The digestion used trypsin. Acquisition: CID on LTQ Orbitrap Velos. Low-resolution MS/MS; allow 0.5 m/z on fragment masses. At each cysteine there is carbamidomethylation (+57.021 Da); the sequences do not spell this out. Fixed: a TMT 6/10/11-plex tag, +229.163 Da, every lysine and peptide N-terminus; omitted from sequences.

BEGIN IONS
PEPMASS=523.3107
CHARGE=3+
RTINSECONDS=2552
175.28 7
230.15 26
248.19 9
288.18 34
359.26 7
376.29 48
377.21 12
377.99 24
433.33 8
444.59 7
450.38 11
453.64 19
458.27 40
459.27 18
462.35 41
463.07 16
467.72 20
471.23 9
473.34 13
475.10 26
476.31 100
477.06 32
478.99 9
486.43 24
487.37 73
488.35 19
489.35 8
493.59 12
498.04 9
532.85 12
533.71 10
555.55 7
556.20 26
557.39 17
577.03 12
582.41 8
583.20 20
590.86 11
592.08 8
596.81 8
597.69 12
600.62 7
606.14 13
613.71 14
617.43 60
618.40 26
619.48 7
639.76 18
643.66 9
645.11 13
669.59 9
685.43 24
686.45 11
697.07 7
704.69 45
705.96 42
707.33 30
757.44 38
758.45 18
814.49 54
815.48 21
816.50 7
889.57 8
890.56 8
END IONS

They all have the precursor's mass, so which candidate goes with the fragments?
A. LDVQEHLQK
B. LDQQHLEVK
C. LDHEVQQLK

A (LDVQEHLQK).

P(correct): 99%
Peak identities:
- 376.29: y1
- 617.43: y3
- 377.99: y4++
- 458.27: b2
- 685.43: b4
- 814.49: b5
- 476.31: b6++
- 532.85: b7++
- 596.81: b8++
- 359.26: y1-NH3
- 433.33: y5-H2O++
- 377.21: y1 isotope
- 618.40: y3 isotope
- 686.45: b4 isotope
- 815.48: b5 isotope